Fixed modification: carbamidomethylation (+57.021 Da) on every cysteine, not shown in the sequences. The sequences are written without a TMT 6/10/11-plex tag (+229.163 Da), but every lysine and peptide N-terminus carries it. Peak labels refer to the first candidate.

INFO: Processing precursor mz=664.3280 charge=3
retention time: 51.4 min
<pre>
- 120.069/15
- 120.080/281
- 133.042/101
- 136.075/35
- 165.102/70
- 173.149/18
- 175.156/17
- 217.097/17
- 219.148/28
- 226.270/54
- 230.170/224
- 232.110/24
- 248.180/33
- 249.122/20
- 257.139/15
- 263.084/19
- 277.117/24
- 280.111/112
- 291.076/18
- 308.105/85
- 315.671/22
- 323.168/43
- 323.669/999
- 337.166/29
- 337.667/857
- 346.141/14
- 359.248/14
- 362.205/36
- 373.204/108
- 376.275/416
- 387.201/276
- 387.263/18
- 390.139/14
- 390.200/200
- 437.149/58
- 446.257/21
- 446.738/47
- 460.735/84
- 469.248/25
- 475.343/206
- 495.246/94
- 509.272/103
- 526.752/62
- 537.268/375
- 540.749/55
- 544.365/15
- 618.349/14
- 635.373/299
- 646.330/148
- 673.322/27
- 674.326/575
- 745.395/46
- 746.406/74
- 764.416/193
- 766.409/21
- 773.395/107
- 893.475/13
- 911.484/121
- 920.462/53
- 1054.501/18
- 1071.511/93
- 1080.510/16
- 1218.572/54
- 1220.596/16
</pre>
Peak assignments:
120.080,imm(F)
133.042,imm(C(cam))
230.170,cleaved tag
249.122,internal-FE-CO
277.117,internal-FE
280.111,internal-FC-CO
308.105,internal-FC
337.667,b3^2
359.248,y1-NH3
362.205,a1
376.275,y1
387.201,b4^2
390.200,b1
437.149,internal-CFE
460.735,b5^2
475.343,y2
509.272,a2
537.268,b2
540.749,b6^2
618.349,y3-NH3
635.373,y3
646.330,a3
674.326,b3
745.395,a4
746.406,y4-H2O
764.416,y4
773.395,b4
893.475,y5-H2O
911.484,y5
920.462,b5
1071.511,y6
1218.572,y7
Peptide: CFHVFCFECVK (prob. 0.99)
Modified residues: only the fixed ones | Chemical formula: C85[13C]8H137N19[15N]2O21S3 | Theoretical neutral mass: 1989.9669 Da | Error: -2.4 ppm | Bond coverage: 10 of 10 | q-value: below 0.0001 | Protein: E3 ubiquitin-protein ligase BRE1A (RNF20, Q5VTR2) | Position in protein: 937-947 | Observed mass: 1989.962 Da | Residues the ladder does not order: none

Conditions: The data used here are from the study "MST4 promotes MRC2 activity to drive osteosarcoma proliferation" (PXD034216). Organism(s): Homo sapiens. Sample conditions: strain: SaOS-2; material: osteosarcoma cells; tmt mix: MST4 overexpression and empty vector control, three replicates each. Proteins were cut into peptides with trypsin. The peptide ions were fragmented by HCD; the mass spectrometer was Orbitrap Fusion.